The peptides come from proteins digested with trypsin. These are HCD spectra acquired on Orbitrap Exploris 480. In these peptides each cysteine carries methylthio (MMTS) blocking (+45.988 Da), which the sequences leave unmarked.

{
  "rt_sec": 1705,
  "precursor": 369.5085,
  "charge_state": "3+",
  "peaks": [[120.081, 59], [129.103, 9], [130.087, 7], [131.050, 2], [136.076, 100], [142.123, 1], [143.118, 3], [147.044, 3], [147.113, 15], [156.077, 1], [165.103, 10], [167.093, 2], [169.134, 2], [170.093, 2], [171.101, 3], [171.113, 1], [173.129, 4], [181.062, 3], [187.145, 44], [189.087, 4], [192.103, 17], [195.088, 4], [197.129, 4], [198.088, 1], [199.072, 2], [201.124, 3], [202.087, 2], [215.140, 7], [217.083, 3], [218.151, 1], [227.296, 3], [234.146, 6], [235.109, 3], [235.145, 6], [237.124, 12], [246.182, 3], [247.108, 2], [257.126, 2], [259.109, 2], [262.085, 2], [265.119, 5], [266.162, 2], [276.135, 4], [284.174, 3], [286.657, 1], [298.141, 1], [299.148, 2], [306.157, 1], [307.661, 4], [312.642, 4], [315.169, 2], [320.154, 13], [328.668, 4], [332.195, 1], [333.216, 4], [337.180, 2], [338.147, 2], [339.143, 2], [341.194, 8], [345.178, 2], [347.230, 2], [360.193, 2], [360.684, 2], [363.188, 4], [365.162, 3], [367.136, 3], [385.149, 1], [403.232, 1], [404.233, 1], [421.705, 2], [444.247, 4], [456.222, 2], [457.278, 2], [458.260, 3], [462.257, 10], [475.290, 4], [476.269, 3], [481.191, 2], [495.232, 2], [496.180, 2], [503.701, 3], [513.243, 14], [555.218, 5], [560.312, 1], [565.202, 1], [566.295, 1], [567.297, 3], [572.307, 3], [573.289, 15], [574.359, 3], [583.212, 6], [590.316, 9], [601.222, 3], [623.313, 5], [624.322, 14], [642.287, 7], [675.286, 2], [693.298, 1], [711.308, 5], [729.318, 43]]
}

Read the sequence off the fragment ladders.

Since the precursor at m/z 369.5085 has charge 3+, its neutral mass is 1105.504 Da.

From the C-terminus, the y series, with water plus one proton (19.018) as its origin:
y1 147.113: +128.095 = K
y2 284.174: +137.061 = H
y3 341.194: +57.020 = G
y4 456.222: +115.028 = D
y5 513.243: +57.021 = G
y6 642.287: +129.044 = E
y7 729.318: +87.031 = S
Intact peptide (MH+) less the final y ion: 377.19 = unidentified residues

What the steps support is [377.19]SEGDGHK; they leave the rest open.

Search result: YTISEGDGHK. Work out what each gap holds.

YTI weighs 377.195, for the gap of 377.19.
Peptide mass: 1105.504 Da (calculated).

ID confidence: almost certain
Assigned peaks: y1 = 147.113, y2 = 284.174, y3 = 341.194, y3 2+ = 171.101, y4 = 456.222, y5 = 513.243, y5 2+ = 257.126, y6 = 642.287, y7 = 729.318, y7 2+ = 365.162, y8 2+ = 421.705, b2 = 265.119, y1-H2O = 129.103, y1-NH3 = 130.087, y2-H2O = 266.162, y5-H2O = 495.232, y6-H2O 2+ = 312.642, y7-H2O = 711.308, b2-H2O = 247.108, b3-H2O = 360.193, a2 = 237.124, internal-GDGH = 367.136, Y immonium = 136.076